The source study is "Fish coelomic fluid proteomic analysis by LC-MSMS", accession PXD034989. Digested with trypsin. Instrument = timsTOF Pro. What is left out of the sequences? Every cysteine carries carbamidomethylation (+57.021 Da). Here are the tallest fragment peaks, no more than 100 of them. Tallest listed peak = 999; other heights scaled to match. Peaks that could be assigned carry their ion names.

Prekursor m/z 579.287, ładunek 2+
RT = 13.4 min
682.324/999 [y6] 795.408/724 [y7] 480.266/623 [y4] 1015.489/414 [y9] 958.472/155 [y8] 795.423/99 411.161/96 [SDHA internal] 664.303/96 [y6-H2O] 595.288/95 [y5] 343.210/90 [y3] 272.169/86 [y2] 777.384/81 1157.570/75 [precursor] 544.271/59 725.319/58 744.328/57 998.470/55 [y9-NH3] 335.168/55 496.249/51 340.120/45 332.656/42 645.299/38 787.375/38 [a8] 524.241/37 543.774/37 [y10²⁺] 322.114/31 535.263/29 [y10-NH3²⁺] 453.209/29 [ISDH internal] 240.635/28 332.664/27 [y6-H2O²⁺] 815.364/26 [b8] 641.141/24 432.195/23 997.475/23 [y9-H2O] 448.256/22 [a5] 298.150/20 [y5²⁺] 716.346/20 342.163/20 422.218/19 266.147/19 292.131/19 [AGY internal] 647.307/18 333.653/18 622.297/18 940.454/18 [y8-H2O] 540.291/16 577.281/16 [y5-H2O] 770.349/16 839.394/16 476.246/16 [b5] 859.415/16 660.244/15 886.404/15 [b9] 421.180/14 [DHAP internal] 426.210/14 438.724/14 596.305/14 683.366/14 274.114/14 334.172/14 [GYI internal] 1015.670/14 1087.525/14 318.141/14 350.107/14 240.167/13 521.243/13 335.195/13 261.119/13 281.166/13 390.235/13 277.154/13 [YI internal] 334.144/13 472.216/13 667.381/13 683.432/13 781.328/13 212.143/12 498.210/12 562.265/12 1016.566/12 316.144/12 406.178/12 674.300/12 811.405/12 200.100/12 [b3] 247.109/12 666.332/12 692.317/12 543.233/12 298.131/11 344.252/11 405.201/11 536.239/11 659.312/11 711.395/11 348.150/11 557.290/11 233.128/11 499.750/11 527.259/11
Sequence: AAGYISDHAPR, very high
Modifications: none
Elemental formula: C50H76N16O16
Monoisotopic mass: 1156.5625 Da
Share of listed intensity explained: 73%
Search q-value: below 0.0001
Neutral mass: 1156.559 Da
Order taken from the database: P10-R11